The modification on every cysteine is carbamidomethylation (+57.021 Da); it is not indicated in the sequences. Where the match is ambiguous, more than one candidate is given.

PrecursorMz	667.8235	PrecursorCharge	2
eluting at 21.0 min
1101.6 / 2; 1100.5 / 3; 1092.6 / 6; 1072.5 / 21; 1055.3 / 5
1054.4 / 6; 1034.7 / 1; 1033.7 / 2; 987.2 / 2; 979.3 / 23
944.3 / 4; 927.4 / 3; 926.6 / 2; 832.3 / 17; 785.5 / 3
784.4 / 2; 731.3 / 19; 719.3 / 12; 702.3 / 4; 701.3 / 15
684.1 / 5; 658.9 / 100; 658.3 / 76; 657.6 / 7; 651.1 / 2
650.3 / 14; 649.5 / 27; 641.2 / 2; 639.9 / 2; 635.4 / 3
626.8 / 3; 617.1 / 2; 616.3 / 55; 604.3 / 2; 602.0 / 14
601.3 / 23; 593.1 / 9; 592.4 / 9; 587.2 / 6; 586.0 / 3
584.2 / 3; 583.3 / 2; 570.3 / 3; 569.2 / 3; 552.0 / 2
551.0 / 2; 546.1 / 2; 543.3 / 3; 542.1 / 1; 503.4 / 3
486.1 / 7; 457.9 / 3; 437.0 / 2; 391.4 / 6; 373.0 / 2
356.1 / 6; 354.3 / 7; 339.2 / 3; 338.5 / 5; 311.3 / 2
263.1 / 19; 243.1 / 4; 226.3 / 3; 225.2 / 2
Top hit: QNIFTDPQKPM(ox) (confidence 99%)
Elemental formula: C58H91N15O19S | Calculated mass: 1333.6336 Da | Cleavage: one end was not made by the enzyme | Stretches of unproven order: Q1-N2, P7-Q8, P10-M11
Identified fragments: 263.1 y2 | 616.3 y5 | 731.3 y6 | 832.3 y7 | 979.3 y8 | 1092.6 y9 | 243.1 b2 | 356.1 b3 | 503.4 b4 | 604.3 b5 | 719.3 b6 | 944.3 b8 | 1072.5 b9 | 339.2 b3-NH3 | 486.1 b4-NH3 | 587.2 b5-NH3 | 701.3 b6-H2O | 927.4 b8-NH3 | 1054.4 b9-H2O | 658.9 parent-H2O++ | 1055.3 b9-H2O iso1

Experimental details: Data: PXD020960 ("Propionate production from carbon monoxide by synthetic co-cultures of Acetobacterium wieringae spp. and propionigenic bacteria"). The study's record names Acetobacterium wieringae and Anaerotignum neopropionicum DSM 3847. The digestion used trypsin. Instrument: LTQ Orbitrap, CID. Fragment m/z values are accurate only to about 0.5.